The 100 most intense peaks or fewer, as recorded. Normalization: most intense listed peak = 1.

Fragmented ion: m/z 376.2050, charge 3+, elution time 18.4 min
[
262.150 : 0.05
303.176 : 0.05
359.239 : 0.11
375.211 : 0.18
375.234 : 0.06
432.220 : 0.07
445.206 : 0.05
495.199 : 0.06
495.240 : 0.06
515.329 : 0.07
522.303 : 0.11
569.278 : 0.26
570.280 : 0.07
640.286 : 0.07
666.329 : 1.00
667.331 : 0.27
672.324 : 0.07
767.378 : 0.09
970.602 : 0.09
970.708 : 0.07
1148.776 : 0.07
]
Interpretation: VIFTPHEQR
ID confidence: 99%
Also possible: nothing close
Mods: none; Error: +0.1 ppm; Cleavages seen: 5 of 8; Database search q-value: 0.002; Species: Spironucleus salmonicida; Residues whose order the peaks leave open: V1-F3, Q8-R9
Assignments:
303.176  y2
432.220  y3
569.278  y4
570.280  y4 isotope
666.329  y5
667.331  y5 isotope
767.378  y6

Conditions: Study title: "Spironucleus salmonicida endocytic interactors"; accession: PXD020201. The specimen is from Spironucleus salmonicida. Sample conditions: extract: native anti-HA co-immunoprecipitation eluate. For digestion, trypsin was used. Instrument of acquisition: Orbitrap Fusion Lumos.